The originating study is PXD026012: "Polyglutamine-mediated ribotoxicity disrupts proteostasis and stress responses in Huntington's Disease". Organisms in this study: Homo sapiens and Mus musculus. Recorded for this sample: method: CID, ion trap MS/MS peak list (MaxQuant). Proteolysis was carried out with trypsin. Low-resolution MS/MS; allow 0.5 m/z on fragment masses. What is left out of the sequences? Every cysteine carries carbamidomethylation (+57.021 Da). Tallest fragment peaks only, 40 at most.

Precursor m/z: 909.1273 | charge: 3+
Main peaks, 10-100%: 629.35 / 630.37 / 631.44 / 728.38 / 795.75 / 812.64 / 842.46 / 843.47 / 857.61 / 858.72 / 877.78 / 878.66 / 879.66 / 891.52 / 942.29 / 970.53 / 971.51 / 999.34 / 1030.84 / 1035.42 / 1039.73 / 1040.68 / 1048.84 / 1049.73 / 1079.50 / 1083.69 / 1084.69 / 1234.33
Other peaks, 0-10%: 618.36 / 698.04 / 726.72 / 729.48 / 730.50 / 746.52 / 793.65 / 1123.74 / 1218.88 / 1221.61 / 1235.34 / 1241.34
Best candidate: TEARKPCEKPTLSQGAQPKEEANR
Assignment confidence: fairly high, 90%
Not ruled out: EKPYFPIPEEYTFIQNVPLEDR selected as M+1 (very low, 5%)
Different peptides fit this precursor.
Modified residues: only the fixed ones | Elemental formula: C112H189N37O40S | Calculated monoisotopic mass: 2724.3613 Da | Mass error: -0.5 ppm | Explained intensity: 15% | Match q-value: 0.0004 | Organism: Mus musculus | Precursor neutral mass: 2724.360 Da
Peaks accounted for, assuming the first: 618.36 -> y5 | 728.38 -> y6-H2O | 729.48 -> y6-H2O+i | 842.46 -> b15^2 | 877.78 -> y16^2 or b16^2 | 942.29 -> y17^2 or b17^2